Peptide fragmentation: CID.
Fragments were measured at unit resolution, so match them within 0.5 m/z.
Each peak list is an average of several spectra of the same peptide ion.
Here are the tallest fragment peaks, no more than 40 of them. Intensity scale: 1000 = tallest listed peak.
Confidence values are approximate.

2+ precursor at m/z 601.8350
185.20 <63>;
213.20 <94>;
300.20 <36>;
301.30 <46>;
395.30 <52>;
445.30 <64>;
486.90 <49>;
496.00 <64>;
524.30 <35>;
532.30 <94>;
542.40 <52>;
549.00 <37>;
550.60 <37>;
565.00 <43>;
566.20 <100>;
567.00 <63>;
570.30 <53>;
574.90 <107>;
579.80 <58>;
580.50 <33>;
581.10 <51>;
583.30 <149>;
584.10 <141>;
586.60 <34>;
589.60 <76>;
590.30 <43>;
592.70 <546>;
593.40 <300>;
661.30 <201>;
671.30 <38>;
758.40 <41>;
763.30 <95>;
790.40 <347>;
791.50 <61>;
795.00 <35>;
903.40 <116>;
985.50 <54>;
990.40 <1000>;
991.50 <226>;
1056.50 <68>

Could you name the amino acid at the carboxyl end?
K (lysine).

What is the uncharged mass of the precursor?
M = (m/z − 1.00728) × 2 = 1201.655 Da.

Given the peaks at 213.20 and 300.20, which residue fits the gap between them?
It works out to 87.00, which fits serine (S) (residue mass 87.03).

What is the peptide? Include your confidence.
LVSLEESNLAK (firm, 99%)

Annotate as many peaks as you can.
m/z 445.30: y4
m/z 532.30: y5
m/z 661.30: y6
m/z 790.40: y7
m/z 903.40: y8
m/z 990.40: y9
m/z 213.20: b2
m/z 300.20: b3
m/z 542.40: b5
m/z 671.30: b6
m/z 758.40: b7
m/z 985.50: b9
m/z 1056.50: b10
m/z 395.30: b4-H2O
m/z 524.30: b5-H2O
m/z 185.20: a2
m/z 592.70: precursor-H2O(2+)
m/z 791.50: y7+i
m/z 991.50: y9+i

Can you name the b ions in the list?
b2, b3, b5, b6, b7, b9 and b10.

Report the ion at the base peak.
m/z 990.40 corresponds to y9, i.e. the last 9 residues (SLEESNLAK), charge 1+.

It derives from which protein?
Small ribosomal subunit protein mS47 (snr1, O74802), residues 92 to 102.